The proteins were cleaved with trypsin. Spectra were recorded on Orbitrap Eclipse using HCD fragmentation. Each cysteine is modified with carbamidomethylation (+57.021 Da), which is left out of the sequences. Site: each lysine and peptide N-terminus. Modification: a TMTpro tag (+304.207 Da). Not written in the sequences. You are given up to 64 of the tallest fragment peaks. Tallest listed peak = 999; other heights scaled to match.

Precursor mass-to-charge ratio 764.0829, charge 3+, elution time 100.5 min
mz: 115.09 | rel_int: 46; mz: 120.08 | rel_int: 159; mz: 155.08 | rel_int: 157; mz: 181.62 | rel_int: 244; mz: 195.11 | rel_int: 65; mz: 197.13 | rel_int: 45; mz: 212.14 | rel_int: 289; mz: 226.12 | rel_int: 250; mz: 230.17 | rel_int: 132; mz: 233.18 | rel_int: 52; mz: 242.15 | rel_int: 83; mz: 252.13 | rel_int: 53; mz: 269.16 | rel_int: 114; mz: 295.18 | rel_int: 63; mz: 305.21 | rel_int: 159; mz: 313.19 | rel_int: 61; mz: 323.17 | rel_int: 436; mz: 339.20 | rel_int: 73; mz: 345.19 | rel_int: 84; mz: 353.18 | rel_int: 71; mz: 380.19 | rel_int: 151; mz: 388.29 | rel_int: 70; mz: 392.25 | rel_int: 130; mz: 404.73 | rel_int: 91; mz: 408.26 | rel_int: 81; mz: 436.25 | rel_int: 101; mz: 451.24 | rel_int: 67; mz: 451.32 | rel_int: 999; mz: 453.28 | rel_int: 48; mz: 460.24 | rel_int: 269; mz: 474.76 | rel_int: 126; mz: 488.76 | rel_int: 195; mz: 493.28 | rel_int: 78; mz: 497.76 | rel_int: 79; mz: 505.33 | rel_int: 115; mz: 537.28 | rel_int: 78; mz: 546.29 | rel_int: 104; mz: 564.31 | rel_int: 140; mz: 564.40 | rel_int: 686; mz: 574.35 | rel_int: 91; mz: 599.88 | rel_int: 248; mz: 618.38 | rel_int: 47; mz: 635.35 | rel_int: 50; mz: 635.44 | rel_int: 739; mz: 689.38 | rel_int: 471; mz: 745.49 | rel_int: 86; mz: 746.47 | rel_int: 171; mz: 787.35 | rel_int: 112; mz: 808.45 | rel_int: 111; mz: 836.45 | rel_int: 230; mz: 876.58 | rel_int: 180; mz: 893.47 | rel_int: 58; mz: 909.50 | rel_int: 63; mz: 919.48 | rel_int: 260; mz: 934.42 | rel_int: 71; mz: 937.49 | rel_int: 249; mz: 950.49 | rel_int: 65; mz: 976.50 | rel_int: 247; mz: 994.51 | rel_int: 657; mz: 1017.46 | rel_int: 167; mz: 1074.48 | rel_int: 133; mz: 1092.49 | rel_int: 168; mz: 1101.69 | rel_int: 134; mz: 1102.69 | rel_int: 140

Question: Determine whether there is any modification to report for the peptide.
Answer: Yes. The peptide carries the following: phosphorylation on S3.

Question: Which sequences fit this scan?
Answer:
* SLS[+79.9663]DFTGPPQLQALK (99%)

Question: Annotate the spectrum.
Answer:
- y1, 451.32
- y2, 564.40
- y3, 635.44
- y5, 876.58
- y7, 1101.69
- y8^2, 599.88
- b1, 392.25
- b2, 505.33
- b4, 787.35
- b5, 934.42
- b7, 1092.49
- y4-H2O, 745.49
- y4-NH3, 746.47
- b3-H3PO4, 574.35
- b4-H3PO4, 689.38
- b5-H3PO4, 836.45
- b6-H3PO4, 937.49
- b6-H2O, 1017.46
- b7-H3PO4, 994.51
- b7-H2O, 1074.48
- GP internal, 155.08
- PP internal, 195.11
- PQ internal, 226.12
- QL internal, 242.15
- GPP internal, 252.13
- LQA internal, 313.19
- PPQ internal, 323.17
- PQL internal, 339.20
- TGPP internal, 353.18
- GPPQ internal, 380.19
- PPQL internal, 436.25
- PPQLQ internal, 564.31
- PPQLQA internal, 635.35
- immonium F, 120.08
- tag ion, 305.21
- y7 M+1, 1102.69

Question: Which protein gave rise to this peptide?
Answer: Supervillin (SVIL, O95425), residues 547 to 561.

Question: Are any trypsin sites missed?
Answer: There are none.

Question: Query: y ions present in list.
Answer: y1, y2, y3, y5, y7 and y8.

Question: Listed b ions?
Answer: b1, b2, b4, b5 and b7.